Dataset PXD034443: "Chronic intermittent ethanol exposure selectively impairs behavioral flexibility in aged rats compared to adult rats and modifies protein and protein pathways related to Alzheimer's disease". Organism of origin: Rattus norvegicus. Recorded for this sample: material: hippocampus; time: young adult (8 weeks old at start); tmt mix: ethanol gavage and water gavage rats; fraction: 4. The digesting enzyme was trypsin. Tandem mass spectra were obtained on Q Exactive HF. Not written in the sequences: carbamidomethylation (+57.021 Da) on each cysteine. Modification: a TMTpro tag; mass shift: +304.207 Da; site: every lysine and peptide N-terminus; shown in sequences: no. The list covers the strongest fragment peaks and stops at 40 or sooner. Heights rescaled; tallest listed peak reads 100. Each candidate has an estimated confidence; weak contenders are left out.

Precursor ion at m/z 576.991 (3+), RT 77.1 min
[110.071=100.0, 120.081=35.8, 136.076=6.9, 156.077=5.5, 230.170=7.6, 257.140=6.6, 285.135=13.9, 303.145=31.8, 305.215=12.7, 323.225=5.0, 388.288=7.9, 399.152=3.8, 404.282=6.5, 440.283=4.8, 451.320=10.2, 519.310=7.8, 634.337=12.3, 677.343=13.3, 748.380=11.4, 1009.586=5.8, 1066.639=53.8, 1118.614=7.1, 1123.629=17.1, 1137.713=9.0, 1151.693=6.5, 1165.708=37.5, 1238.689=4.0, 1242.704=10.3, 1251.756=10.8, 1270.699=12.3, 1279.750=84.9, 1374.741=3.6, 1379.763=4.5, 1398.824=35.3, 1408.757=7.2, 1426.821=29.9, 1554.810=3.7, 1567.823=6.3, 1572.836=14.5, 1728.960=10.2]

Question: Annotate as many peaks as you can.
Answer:
303.145 → y2 +HF
404.282 → b1 +V
519.310 → b2 +D
634.337 → b3 +D
1066.639 → b4 +K
1165.708 → b5 +V
1279.750 → b6 +N
1426.821 → b7 +F
285.135 → y2-H2O
1137.713 → a5
1251.756 → a6
1398.824 → a7
1728.960 → parent
110.071 → imm H
120.081 → imm F
305.215 → tag ion

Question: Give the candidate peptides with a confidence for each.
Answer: VDDKVNFHF
Confidence: very strong
Also possible: none close

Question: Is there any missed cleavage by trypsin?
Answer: Yes; the enzyme missed 1, after K4.

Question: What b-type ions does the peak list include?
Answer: b1, b2, b3, b4, b5, b6 and b7.

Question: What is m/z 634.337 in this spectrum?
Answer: The peak at m/z 634.337 is assigned to b3, which represents the first 3 residues (VDD), charge 1+.